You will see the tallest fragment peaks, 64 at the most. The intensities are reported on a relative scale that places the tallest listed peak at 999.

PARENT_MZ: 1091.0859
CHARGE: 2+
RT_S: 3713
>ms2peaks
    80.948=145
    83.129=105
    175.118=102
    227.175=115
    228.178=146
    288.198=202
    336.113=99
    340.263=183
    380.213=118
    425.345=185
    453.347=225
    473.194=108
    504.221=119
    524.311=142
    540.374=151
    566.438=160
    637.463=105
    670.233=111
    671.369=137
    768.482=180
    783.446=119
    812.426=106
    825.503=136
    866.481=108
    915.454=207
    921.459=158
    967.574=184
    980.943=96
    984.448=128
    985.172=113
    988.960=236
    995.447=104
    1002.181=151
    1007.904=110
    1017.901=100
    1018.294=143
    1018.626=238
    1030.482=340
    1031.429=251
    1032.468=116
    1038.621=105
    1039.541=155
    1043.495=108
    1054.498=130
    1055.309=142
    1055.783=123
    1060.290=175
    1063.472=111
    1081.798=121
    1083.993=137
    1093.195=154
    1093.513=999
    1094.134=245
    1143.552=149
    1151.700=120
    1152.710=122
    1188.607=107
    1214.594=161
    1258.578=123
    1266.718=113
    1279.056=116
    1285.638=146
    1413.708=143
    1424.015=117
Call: ILLLISDGAAAIDPDSEQALR (confidence 0.99)
Calculated mass: 2180.1689 Da; Error: -5.3 ppm; Share of listed intensity explained: 34%; Bond coverage: 13 of 20; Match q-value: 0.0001; Species: Methylotuvimicrobium alcaliphilum; Order taken from the database: S6-D7, P14-A19
Marked peaks: 175.118 (y1); 288.198 (y2); 915.454 (y8); 1030.482 (y9); 1143.552 (y10); 1214.594 (y11); 1285.638 (y12); 1413.708 (y14); 921.459 (y18++); 227.175 (b2); 340.263 (b3); 453.347 (b4); 566.438 (b5); 768.482 (b7); 825.503 (b8); 967.574 (b10); 1038.621 (b11); 1151.700 (b12); 1266.718 (b13); 425.345 (a4); 1152.710 (b12 13C)

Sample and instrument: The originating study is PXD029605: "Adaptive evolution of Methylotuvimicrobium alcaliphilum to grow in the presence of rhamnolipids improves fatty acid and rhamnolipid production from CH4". Sample: Methylotuvimicrobium alcaliphilum 20Z. Recorded for this sample: material: cells; medium: Pi medium with methane. Digestion of the proteins employed trypsin. Analysis was carried out on 6550 iFunnel Q-TOF LC/MS.